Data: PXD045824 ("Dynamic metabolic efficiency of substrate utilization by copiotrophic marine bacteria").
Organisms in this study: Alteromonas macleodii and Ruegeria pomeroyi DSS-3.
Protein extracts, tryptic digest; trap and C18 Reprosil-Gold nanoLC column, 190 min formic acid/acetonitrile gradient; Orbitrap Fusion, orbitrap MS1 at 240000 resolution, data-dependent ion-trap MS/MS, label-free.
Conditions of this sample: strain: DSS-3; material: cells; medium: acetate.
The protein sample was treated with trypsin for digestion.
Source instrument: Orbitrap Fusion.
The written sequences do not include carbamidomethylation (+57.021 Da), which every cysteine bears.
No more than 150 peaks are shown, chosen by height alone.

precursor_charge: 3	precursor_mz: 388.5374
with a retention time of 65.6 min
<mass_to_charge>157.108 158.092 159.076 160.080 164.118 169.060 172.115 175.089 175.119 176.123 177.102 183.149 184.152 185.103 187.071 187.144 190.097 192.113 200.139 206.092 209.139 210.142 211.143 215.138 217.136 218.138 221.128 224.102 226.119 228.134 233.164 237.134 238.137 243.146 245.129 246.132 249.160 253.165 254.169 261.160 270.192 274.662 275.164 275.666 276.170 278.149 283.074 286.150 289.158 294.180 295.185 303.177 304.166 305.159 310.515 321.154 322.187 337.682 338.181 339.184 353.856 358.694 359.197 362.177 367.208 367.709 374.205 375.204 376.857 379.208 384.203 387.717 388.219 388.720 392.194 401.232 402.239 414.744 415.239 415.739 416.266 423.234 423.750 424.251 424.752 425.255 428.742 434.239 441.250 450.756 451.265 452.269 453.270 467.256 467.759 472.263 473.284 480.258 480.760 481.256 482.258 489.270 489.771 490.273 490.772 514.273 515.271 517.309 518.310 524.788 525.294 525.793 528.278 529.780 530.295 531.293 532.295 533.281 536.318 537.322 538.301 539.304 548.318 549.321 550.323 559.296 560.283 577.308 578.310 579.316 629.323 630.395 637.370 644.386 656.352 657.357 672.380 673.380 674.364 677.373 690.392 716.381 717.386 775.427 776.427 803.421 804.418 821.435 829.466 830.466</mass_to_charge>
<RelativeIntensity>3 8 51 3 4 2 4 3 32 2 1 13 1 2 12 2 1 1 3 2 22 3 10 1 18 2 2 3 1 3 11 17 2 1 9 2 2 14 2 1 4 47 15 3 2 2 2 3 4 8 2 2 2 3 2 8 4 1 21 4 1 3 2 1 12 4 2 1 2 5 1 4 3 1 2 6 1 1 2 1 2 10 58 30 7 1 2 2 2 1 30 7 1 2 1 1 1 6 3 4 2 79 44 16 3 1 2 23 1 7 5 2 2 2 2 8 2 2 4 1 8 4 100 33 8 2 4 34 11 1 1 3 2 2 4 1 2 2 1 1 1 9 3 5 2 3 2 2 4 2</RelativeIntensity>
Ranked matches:
1. DAMIRPTGFR (prob. 0.99)
Mods: none | Molecular formula: C50H82N16O14S | Error: -1.2 ppm | Matched intensity: 44% | Protein match: Phosphomannomutase/phosphoglucomutase (algC, Q5LUV6) | Residues: 18-27 | Neutral mass: 1162.590 Da | Order taken from the database: none
Annotation: 175.119 [y1], 322.187 [y2], 379.208 [y3], 480.258 [y4], 577.308 [y5], 289.158 [y5^2], 367.208 [y6^2], 423.750 [y7^2], 489.270 [y8^2], 524.788 [y9^2], 187.071 [b2], 157.108 [y1-18], 158.092 [y1-17], 305.159 [y2-17], 362.177 [y3-17], 559.296 [y5-18], 560.283 [y5-17], 716.381 [y6-17], 358.694 [y6-17^2], 829.466 [y7-17], 414.744 [y7-18^2], 415.239 [y7-17^2], 169.060 [b2-18], 159.076 [a2], 270.192 [internal IR], 401.232 [internal MIR], 160.080 [a2 isotope], 176.123 [y1 isotope], 359.197 [y6-17^2 isotope], 367.709 [y6^2 isotope], 402.239 [internal MIR isotope], 415.739 [y7-17^2 isotope], 424.251 [y7^2 isotope], 424.752 [y7^2 2nd isotope], 425.255 [y7^2 3rd isotope], 489.771 [y8^2 isotope], 490.273 [y8^2 2nd isotope], 490.772 [y8^2 3rd isotope], 525.294 [y9^2 isotope], 525.793 [y9^2 2nd isotope], 578.310 [y5 isotope], 579.316 [y5 2nd isotope], 717.386 [y6-17 isotope], 830.466 [y7-17 isotope]
Another precursor seems to contribute: NKVDATLTFR/3 at m/z 388.88, with 243.146 [b2], 423.234 [y3], 528.278 [b5], 536.318 [y4], 629.323 [b6], 637.370 [y5]